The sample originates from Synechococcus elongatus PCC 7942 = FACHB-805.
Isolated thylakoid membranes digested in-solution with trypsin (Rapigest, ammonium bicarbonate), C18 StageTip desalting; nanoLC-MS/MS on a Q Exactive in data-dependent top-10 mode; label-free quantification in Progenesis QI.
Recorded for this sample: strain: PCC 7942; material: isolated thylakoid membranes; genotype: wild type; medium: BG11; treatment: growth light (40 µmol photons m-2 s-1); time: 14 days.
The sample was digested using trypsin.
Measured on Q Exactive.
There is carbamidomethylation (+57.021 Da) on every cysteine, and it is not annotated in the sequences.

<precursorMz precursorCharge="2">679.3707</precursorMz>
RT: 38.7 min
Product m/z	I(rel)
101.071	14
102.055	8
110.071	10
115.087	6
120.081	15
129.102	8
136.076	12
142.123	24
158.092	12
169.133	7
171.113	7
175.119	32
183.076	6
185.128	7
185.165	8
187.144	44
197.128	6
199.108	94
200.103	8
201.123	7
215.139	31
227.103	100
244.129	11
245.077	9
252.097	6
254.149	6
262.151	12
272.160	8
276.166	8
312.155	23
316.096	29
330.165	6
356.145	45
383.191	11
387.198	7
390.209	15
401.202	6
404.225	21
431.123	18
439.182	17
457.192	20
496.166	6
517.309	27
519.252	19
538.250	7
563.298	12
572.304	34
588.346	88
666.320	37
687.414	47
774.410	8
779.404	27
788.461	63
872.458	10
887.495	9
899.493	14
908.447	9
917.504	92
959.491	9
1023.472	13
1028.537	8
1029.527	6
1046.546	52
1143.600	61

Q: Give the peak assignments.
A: 227.103 is int(PE), 199.108 is int(TP), 917.504 is y8, 588.346 is y5, 788.461 is y7, 1143.600 is y10, 1046.546 is y9, 687.414 is y6, 356.145 is int(PEE), 187.144 is a2, 572.304 is y10^2, 175.119 is y1, 215.139 is b2, 517.309 is y4, 312.155 is int(ETV-18), 404.225 is y3, 457.192 is int(TPEE), 101.071 is Imm-Q, 899.493 is y8-18, 158.092 is y1-17, 563.298 is y10-18^2, 102.055 is Imm-E, 276.166 is y2, 1028.537 is y9-18, 272.160 is int(TVA), 387.198 is y3-17, 185.128 is int(AI), 171.113 is int(VA), 201.123 is int(TV), 197.128 is b2-18, 1029.527 is y9-17, 254.149 is int(TVA-18), 330.165 is int(ETV), 401.202 is int(ETVA)

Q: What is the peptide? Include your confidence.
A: ITPEETVAIQTR
Probability correct: 99%

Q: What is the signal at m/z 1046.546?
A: The signal at m/z 1046.546 corresponds to y9, namely the last 9 residues (EETVAIQTR), charge 1+.

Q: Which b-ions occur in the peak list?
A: b2.